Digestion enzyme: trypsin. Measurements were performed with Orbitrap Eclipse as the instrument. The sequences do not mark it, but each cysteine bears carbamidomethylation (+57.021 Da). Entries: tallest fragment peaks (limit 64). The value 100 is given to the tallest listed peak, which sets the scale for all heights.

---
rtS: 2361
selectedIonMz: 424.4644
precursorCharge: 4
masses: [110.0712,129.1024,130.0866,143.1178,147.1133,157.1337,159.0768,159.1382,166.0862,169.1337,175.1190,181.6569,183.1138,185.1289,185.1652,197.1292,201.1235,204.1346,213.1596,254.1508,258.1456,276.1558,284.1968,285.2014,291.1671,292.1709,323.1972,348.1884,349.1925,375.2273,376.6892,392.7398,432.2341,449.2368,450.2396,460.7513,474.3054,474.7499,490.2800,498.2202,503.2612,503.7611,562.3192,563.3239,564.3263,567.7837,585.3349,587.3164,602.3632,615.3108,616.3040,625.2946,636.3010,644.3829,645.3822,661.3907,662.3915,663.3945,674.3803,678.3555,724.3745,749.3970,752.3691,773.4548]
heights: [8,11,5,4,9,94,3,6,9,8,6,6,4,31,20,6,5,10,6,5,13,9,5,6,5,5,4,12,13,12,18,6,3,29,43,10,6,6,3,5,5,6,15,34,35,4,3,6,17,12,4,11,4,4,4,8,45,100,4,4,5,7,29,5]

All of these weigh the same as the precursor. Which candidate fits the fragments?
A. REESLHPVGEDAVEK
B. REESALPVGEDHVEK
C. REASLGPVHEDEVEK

A

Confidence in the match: almost certain
Peak assignments: Imm-H (110.0712); y1-18 (129.1024); y1-17 (130.0866); y1 (147.1133); y2-18 (258.1456); y2 (276.1558); y3 (375.2273); b6^2 (376.6892); b8^2 (474.7499); b9^2 (503.2612); b9^2 13C (503.7611); b10^2 (567.7837); a5 (587.3164); b5 (615.3108); b11^2 (625.2946); a6 (724.3745); b6 (752.3691)
Probably mixed in: AIVITGSGK (2+, m/z 423.26): b2 (185.1289); y2 (204.1346); b3 (284.1968); y3 (291.1671); y4 (348.1884); y5 (449.2368); y6 (562.3192); y7 (661.3907)